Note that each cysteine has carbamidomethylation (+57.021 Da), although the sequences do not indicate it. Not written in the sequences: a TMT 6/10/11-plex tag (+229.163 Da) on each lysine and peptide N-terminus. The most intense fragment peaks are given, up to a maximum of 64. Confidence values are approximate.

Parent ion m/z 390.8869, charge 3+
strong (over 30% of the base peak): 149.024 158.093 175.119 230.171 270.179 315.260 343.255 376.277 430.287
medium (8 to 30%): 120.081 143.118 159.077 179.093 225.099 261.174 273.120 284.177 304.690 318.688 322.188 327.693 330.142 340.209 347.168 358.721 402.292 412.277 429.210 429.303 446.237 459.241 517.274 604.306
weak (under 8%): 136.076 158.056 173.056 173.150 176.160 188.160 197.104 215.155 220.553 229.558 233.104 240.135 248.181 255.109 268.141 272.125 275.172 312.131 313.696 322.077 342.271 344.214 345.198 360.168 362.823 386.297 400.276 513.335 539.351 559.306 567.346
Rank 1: ISHSAVGDR (confidence 99%)
Molecular formula: C46[13C]4H84N15[15N]O16
Calculated monoisotopic mass: 1169.6356 Da
Mass error: +2.8 ppm
Backbone bonds with an ion: 7 of 8
From protein: Actin-binding LIM protein 2 (Ablim2, Q8BL65)
Residues: 337-345
Taxon: Mus musculus
Stretches of unproven order: G7-D8
Ion assignments: y1-NH3+ at 158.093; internal-SA at 159.077; internal-GD at 173.056; y1+ at 175.119; internal-SH-CO at 197.104; internal-SH at 225.099; cleaved tag at 230.171; internal-VGD at 272.125; y2-NH3+ at 273.120; b3-H2O++ at 275.172; b3++ at 284.177; internal-SHS at 312.131; a1+ at 315.260; b4-H2O++ at 318.688; b4++ at 327.693; y3-NH3+ at 330.142; b1+ at 343.255; y3+ at 347.168; a2+ at 402.292; b2-H2O+ at 412.277; y4-NH3+ at 429.210; b2+ at 430.287; y4+ at 446.237; y5+ at 517.274; a3+ at 539.351; b3+ at 567.346; y6+ at 604.306

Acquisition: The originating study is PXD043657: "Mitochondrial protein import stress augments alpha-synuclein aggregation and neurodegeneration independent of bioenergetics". The sample was taken from Mus musculus. Proteolysis: trypsin. Recorded on Orbitrap Fusion Lumos.